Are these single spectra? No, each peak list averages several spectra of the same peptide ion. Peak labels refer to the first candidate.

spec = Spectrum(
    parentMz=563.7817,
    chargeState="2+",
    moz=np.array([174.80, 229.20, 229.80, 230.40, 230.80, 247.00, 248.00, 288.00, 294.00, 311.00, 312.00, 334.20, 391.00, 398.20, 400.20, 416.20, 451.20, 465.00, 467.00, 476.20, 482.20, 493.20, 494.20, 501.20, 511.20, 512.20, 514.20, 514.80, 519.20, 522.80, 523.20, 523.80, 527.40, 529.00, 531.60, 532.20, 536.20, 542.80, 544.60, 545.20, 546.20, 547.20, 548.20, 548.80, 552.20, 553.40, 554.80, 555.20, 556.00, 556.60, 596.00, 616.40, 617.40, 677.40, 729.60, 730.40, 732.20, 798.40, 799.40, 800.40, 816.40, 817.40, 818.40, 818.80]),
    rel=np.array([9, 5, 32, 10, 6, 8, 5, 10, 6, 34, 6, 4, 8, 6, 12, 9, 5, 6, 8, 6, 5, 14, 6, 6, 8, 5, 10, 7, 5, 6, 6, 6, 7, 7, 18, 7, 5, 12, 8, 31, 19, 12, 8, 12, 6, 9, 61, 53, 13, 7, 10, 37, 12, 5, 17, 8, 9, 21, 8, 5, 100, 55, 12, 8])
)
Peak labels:
y1 +R	174.80
y2 +L	288.00
y3 +Q	416.20
y4 +E	545.20
y5 +A	616.40
y6 +L	729.60
y7 +S	816.40
y8^2+ +M(ox)	482.20
b2 +YM(ox)	311.00
b4 +SL	511.20
y7-18	798.40
b4-18	493.20
precursor-18^2+	554.80
b4-18 iso1	494.20
y5 iso1	617.40
y6 iso1	730.40
y7-18 iso1	799.40
y7 iso1	817.40
Sequence: YM(ox)SLAEQLR
Match probability: 99%
Formula: C48H79N13O16S
Matched intensity: 51%
Bond coverage: 8 of 8

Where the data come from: The origin of the sample is Danio rerio. Precursors were fragmented using CID. Expect fragment mass errors of up to 0.5 m/z.